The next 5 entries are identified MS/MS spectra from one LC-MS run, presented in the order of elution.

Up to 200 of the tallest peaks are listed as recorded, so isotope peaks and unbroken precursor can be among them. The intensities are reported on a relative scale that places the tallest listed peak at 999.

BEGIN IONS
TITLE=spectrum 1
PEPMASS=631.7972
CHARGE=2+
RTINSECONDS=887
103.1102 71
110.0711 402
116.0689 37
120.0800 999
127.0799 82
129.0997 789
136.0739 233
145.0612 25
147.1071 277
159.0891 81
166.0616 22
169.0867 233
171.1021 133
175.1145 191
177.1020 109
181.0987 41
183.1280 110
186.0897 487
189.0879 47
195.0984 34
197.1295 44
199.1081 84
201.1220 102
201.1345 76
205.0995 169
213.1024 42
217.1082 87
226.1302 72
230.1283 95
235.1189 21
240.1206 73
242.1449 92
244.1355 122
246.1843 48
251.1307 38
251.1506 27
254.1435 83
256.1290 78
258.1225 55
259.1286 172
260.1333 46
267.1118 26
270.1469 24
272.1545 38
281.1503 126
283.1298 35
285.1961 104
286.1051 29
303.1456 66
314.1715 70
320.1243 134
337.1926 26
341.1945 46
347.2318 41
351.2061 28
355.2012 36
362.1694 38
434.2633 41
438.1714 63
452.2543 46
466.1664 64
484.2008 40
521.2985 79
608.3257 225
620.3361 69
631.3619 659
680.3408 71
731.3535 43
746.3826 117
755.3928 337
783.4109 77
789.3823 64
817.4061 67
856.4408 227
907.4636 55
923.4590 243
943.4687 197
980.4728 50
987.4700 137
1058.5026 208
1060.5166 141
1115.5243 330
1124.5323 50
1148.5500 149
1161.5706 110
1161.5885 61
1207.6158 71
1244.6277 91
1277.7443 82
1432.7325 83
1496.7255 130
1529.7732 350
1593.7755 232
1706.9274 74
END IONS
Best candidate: FGDSTFSSSTVK
Chance of being right: 99%
Next best: none
PTMs: none; Stretches of unproven order: V11-K12
Peak assignments:
ion	m/z
imm F	120.0800
a2	177.1020
b2	205.0995
y2	246.1843
b3	320.1243
y3	347.2318
y4	434.2633
y5	521.2985
y6	608.3257
y7	755.3928
y8	856.4408
y9	943.4687
y10	1058.5026
y11	1115.5243

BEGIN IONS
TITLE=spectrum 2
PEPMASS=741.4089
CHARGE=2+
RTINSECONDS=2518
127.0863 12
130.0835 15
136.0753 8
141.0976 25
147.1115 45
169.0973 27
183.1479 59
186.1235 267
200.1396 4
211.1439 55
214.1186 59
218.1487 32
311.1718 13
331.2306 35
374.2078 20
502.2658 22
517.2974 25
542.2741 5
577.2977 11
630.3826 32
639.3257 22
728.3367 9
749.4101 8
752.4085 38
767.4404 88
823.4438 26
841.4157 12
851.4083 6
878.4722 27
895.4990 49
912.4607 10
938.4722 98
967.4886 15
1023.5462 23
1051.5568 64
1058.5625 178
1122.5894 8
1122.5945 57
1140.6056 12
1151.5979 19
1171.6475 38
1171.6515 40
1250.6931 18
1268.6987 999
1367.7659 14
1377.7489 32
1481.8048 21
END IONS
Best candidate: NVPLYQHLADLAK
Chance of being right: 99%
Next best: none
PTMs: none; Stretches of unproven order: A9-D10
Peak assignments:
ion	m/z
imm Y	136.0753
y1	147.1115
internal PL-CO	183.1479
a2	186.1235
y2-H2O	200.1396
internal PL	211.1439
b2	214.1186
y2	218.1487
b3	311.1718
y3	331.2306
internal PLY	374.2078
internal PLYQ	502.2658
y5	517.2974
internal LYQH	542.2741
y6	630.3826
internal PLYQH	639.3257
internal PLYQHL	752.4085
y7	767.4404
y8-NH3	878.4722
y8	895.4990
y9	1058.5625
y10	1171.6475
y11-H2O	1250.6931
y11	1268.6987
y12	1367.7659
prec	1481.8048

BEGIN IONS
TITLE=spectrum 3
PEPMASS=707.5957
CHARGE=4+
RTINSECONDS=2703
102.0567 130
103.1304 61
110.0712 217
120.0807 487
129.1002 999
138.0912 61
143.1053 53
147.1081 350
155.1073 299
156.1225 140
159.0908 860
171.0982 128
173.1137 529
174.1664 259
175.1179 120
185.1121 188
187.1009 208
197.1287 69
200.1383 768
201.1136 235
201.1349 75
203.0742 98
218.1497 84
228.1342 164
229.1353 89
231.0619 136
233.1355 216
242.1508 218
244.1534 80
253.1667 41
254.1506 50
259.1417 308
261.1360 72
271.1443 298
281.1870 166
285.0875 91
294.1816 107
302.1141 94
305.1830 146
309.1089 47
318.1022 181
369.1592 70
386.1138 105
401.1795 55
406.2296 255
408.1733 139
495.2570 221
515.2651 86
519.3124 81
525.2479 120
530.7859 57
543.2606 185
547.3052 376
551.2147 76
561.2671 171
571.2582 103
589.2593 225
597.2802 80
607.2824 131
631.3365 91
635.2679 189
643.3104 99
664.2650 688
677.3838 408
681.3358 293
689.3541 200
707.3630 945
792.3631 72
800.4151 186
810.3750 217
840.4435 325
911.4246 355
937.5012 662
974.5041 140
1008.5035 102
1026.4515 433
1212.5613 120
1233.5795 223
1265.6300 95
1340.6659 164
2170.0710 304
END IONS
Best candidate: NLDDSIDDEKLREEFAPYGTITSAK
Chance of being right: 90%
Next best: none
PTMs: none; Stretches of unproven order: N1-L2, D3-I6, D7-F15, G19-T20, A24-K25
Peak assignments:
ion	m/z
imm F	120.0807
a2	200.1383
y2	218.1497
b2	228.1342
y3	305.1830
y4	406.2296
y5	519.3124
b15^3	607.2824
y7	677.3838
y8	840.4435
y9	937.5012
y19	2170.0710

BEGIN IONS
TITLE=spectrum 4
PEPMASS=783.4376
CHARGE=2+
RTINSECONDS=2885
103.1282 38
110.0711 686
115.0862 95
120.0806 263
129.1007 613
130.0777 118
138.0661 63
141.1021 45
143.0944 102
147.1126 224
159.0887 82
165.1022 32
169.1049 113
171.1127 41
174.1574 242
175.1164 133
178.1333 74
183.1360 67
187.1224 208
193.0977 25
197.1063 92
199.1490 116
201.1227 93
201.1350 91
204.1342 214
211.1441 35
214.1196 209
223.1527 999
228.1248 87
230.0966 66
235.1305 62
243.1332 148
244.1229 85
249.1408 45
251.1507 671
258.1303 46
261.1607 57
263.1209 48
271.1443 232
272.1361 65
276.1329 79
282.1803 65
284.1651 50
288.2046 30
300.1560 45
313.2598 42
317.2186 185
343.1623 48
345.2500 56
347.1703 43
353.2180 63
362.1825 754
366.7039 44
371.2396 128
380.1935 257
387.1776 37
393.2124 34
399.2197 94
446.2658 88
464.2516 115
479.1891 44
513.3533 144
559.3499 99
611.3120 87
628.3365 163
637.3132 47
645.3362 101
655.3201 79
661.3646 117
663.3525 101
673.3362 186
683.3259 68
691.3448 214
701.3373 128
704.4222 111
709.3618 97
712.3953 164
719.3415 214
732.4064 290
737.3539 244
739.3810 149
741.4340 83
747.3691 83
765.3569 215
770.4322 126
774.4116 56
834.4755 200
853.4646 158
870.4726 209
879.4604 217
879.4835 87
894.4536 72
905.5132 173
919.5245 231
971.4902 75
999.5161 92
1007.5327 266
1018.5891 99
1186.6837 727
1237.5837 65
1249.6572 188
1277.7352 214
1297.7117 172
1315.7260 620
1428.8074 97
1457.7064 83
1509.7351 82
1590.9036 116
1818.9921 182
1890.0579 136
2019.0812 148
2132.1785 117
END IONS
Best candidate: HIEPALAFQLELGK
Chance of being right: 99%
Next best: none
PTMs: none; Stretches of unproven order: P4-A5
Peak assignments:
ion	m/z
imm H	110.0711
imm F	120.0806
y1-H2O	129.1007
y1	147.1126
internal LG	171.1127
y2	204.1342
a2	223.1527
internal IE	243.1332
b2	251.1507
internal FQ	276.1329
internal PAL	282.1803
internal ELG	300.1560
y3	317.2186
internal AFQ	347.1703
internal PALA	353.2180
b3-H2O	362.1825
b7^2	366.7039
b3	380.1935
y4	446.2658
y5	559.3499
b6	661.3646
b7	732.4064
y7	834.4755
b8	879.4835
y8	905.5132
b9	1007.5327
y9	1018.5891
y11	1186.6837
b11	1249.6572
y12-H2O	1297.7117
y12	1315.7260
y13	1428.8074

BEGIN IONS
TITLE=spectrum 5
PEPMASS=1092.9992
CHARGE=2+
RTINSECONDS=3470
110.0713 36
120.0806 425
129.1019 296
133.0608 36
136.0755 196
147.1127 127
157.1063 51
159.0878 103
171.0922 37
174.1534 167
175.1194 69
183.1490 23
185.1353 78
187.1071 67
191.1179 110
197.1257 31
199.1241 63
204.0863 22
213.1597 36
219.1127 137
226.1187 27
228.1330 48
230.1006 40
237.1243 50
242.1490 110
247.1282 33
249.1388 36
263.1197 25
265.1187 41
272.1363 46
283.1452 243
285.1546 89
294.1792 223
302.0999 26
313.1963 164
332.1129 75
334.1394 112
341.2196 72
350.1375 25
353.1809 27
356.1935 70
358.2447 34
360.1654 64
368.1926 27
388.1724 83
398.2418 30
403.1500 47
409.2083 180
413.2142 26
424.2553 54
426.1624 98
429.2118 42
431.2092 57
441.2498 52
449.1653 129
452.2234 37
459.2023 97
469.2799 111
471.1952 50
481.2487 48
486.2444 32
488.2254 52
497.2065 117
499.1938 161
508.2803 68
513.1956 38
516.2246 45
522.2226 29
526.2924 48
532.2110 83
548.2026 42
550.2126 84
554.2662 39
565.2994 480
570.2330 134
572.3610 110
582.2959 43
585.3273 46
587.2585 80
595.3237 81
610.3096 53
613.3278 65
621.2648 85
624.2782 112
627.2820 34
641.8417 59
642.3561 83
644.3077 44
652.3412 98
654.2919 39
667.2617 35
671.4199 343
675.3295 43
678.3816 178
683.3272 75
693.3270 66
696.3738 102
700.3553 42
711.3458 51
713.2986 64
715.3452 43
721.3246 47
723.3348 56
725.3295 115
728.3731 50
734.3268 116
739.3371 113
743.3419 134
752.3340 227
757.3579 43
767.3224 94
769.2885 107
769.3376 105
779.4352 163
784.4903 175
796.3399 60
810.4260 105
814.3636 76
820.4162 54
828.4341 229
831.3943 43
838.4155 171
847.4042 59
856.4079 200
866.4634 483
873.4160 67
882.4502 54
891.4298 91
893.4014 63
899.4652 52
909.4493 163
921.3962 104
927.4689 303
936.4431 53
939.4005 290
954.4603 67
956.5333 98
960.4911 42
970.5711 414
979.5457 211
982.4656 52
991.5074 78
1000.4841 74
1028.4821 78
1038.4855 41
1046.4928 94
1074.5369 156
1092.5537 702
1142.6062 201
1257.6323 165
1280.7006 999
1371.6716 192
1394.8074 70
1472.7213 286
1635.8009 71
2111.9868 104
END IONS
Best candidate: FADDTYTNDYISTIGVDFK
Chance of being right: 99%
Next best: none
PTMs: none; Stretches of unproven order: F1-A2
Peak assignments:
ion	m/z
imm F	120.0806
y1-H2O	129.1019
imm Y	136.0755
y1	147.1127
a2	191.1179
b2	219.1127
y2	294.1792
internal ADD	302.0999
b3	334.1394
y3	409.2083
b4	449.1653
y4	508.2803
a5	522.2226
b5-H2O	532.2110
b5	550.2126
y5	565.2994
y6	678.3816
y7	779.4352
y8	866.4634
y9	979.5457
y10	1142.6062
y11	1257.6323
y12	1371.6716
y13	1472.7213
y14	1635.8009

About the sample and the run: The peptides come from proteins digested with trypsin.